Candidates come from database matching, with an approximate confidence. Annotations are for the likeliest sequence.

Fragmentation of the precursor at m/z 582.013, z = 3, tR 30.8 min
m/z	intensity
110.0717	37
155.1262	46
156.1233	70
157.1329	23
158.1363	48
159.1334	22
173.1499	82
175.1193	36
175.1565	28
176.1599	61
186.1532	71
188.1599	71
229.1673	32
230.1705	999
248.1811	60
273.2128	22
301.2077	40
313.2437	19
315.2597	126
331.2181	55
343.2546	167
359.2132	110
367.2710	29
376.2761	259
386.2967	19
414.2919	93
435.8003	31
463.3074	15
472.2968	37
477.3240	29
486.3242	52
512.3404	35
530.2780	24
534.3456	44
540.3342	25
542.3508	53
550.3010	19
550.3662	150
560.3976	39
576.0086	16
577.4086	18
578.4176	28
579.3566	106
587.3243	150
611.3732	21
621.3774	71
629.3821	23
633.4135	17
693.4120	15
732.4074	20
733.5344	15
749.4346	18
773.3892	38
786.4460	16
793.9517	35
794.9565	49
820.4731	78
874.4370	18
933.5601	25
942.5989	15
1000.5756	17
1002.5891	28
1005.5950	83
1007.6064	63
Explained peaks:
110.0717,imm(H)
230.1705,cleaved tag
331.2181,a1
359.2132,b1
367.2710,y2++
376.2761,y1
435.8003,y3++
472.2968,b2
477.3240,y4-H2O++
486.3242,y4++
576.0086,precursor-H2O+++
579.3566,y6++
587.3243,b3
693.4120,y8++
733.5344,y2
773.3892,b5
874.4370,b6
Rank 1: (tmt)-ELDGETHK(tmt)K(tmt)
Certainty: confident, 99%
Calculated monoisotopic mass: 1743.0135 Da
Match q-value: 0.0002
From protein: Large ribosomal subunit protein uL18 C-terminal eukaryotes domain-containing protein (EMIHUDRAFT_434648, R1D1T8)
Position in protein: 188-196
Stretches of unproven order: G4-E5

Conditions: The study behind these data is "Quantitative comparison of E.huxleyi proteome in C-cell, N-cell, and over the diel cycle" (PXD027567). The sample was prepared from Emiliania huxleyi. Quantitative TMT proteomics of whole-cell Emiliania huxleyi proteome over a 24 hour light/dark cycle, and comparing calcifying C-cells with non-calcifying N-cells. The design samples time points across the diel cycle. The sample was digested using trypsin. Spectra from Q Exactive HF, fragmentation method HCD.